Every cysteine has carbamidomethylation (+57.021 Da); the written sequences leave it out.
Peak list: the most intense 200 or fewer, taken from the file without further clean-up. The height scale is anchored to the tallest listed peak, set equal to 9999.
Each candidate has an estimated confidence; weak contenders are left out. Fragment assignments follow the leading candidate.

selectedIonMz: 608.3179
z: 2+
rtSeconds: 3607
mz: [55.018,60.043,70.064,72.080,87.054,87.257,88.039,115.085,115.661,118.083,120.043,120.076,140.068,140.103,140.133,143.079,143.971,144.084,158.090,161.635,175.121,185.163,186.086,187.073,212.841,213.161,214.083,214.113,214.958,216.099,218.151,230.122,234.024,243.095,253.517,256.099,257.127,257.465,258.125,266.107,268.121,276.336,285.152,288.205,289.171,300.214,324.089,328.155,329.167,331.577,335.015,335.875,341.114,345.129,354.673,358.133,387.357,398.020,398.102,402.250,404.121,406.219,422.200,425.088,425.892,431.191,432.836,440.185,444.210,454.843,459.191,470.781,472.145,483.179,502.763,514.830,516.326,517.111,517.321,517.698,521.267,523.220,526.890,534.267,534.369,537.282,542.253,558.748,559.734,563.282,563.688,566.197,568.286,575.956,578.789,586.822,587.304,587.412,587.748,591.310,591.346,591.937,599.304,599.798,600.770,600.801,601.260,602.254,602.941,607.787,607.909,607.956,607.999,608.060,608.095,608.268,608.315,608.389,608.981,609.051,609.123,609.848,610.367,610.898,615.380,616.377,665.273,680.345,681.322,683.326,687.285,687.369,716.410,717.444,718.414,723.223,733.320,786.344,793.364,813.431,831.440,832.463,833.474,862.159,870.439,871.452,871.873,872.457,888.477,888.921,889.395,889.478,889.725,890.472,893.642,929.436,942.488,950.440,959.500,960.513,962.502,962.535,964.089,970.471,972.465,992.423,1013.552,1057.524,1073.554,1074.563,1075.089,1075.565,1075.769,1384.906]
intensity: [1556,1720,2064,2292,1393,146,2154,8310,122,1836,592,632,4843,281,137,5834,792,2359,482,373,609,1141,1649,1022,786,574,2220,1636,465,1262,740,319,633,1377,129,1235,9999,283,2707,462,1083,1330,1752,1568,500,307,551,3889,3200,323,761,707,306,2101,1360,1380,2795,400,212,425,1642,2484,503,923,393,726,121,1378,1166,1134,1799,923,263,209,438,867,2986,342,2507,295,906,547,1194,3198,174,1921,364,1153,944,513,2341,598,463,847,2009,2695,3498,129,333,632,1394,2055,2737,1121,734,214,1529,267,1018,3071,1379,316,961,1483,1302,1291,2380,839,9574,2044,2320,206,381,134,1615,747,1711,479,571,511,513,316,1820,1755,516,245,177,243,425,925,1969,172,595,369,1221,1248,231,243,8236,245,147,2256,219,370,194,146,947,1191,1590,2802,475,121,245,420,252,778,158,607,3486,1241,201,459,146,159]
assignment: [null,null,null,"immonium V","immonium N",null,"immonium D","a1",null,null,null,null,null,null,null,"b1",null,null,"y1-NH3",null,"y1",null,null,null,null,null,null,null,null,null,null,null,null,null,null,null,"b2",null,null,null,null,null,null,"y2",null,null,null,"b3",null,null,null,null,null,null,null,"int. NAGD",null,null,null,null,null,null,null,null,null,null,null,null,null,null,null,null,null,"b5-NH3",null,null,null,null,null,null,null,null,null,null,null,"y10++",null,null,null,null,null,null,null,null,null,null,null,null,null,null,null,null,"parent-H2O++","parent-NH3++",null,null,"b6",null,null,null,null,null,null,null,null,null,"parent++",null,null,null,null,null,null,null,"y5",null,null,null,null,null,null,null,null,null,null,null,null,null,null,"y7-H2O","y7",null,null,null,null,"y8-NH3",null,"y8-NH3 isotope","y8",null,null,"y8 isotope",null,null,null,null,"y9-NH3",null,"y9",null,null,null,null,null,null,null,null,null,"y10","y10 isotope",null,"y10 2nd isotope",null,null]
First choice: (+43.01)-VNAGDTVEVLR, very likely
Modified residues: carbamylation on the N-terminus; Molecular formula: C50H86N16O19; Theoretical neutral mass: 1214.6255 Da; Error: -3.5 ppm; Share of listed intensity explained: 32%; From protein: Large ribosomal subunit protein uL24 (rpl24P, I3R7P8); Position in protein: 43-53; Measured neutral mass: 1214.621 Da

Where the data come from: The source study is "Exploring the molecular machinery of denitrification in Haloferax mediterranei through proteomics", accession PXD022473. Material from Haloferax mediterranei ATCC 33500 was analysed. Sample details: strain: R-4 (ATCC 33500); material: membrane fraction (detergent micelles); genotype: wild type; treatment: anaerobic with 50 mM nitrate (denitrifying); time: 6 days anaerobic incubation; medium: 20% salt water with 0.5% yeast extract; extract: Triton X-100 solubilised membrane proteins; method: reversed-phase peptide LC, positive ESI QTOF, Auto MS/MS. Protease used: trypsin. Fragmented using CID.